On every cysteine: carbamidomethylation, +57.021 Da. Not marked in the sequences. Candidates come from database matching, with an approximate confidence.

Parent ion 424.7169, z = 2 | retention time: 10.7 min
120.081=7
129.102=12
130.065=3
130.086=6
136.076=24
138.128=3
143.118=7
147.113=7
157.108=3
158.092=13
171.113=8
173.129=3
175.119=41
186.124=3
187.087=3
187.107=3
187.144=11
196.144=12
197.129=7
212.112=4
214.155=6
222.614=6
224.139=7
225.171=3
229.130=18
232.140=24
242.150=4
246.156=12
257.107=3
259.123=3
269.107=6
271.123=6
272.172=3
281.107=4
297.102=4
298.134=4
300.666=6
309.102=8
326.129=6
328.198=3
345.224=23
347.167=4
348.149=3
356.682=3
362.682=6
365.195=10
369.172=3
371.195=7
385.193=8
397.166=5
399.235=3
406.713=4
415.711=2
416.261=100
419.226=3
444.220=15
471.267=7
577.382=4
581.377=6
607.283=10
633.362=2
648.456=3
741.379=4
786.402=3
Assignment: QLYPDGR 95%
Mods: none
Theoretical neutral mass: 847.4188 Da
Precursor error: +0.5 ppm
Backbone bonds with an ion: 5 of 6
Organism: Homo sapiens
Neutral mass: 847.419 Da
Termini: one end was not made by the enzyme
Order not fixed by the main ion series: Q1-L2
Assigned peaks: 136.076 imm Y, 157.108 y1-H2O, 158.092 y1-NH3, 175.119 y1, 214.155 a2, 222.614 y4²⁺, 224.139 b2-H2O, 232.140 y2, 242.150 b2, 347.167 y3, 415.711 precursor-H2O²⁺, 444.220 y4, 607.283 y5

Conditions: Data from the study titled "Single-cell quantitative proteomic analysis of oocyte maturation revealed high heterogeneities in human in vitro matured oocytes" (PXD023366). Species: Homo sapiens. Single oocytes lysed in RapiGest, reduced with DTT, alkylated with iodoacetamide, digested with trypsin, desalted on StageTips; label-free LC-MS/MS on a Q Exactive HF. Sample details: material: oocyte (single cell); time: metaphase II; treatment: in vitro maturation. The peptides result from digestion with trypsin. Instrument and fragmentation method: Q Exactive HF, HCD.